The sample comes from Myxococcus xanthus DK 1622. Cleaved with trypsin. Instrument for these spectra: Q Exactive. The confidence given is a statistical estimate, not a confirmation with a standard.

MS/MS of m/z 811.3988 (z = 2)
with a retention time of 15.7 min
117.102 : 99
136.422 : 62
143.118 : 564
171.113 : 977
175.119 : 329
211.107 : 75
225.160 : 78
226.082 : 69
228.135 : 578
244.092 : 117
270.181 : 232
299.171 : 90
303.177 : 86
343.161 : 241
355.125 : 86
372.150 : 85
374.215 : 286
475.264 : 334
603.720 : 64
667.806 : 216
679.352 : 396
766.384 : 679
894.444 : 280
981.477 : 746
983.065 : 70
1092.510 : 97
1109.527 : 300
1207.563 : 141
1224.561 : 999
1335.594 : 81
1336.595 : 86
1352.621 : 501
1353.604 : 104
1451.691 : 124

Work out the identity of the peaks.
175.119 -> y1, 303.177 -> y2, 374.215 -> y3, 475.264 -> y4, 679.352 -> y6, 766.384 -> y7, 894.444 -> y8, 981.477 -> y9, 1109.527 -> y10, 1224.561 -> y11, 1352.621 -> y12, 1451.691 -> y13, 171.113 -> b2, 270.181 -> b3, 1092.510 -> y10-NH3, 1335.594 -> y12-NH3, 667.806 -> y12-H2O++, 143.118 -> a2, 228.135 -> VQ internal, 244.092 -> QD internal, 343.161 -> VQD internal, 372.150 -> QDQ internal, 1336.595 -> y12-NH3 iso1

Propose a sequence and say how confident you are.
AVVQDQSQSGFTAQR (0.99)